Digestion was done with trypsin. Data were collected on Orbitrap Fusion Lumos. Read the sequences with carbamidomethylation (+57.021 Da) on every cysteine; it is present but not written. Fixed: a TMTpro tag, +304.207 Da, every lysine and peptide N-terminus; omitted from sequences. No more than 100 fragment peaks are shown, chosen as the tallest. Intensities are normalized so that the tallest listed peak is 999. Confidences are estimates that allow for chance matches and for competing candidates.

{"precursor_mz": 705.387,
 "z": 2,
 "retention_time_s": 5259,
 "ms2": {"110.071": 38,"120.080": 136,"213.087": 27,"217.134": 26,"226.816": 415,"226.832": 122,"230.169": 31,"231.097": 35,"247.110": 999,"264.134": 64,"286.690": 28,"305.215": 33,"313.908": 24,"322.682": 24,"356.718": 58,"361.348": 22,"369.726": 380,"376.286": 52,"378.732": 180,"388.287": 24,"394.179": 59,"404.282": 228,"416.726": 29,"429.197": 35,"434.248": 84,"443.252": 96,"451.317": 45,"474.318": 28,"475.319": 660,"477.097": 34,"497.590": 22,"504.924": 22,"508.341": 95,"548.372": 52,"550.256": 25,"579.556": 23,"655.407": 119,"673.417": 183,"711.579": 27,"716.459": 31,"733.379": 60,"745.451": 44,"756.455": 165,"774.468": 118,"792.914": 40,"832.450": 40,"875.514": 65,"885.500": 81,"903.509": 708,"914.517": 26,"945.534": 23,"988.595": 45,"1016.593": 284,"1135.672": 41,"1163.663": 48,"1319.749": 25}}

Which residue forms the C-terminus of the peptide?
The residue is methionine (M).

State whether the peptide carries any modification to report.
No modifications to list.

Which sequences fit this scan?
VAPTTELFPM [almost certain, 99%]

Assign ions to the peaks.
imm(F): 120.080
int. TE-H2O: 213.087
int. TE: 231.097
y2: 247.110
whole tag: 305.215
a1: 376.286
y3: 394.179
b1: 404.282
int. PTTE: 429.197
b2: 475.319
b4-H2O: 655.407
b4: 673.417
b5-H2O: 756.455
b5: 774.468
a6: 875.514
b6-H2O: 885.500
b6: 903.509
a7: 988.595
b7: 1016.593
a8: 1135.672
b8: 1163.663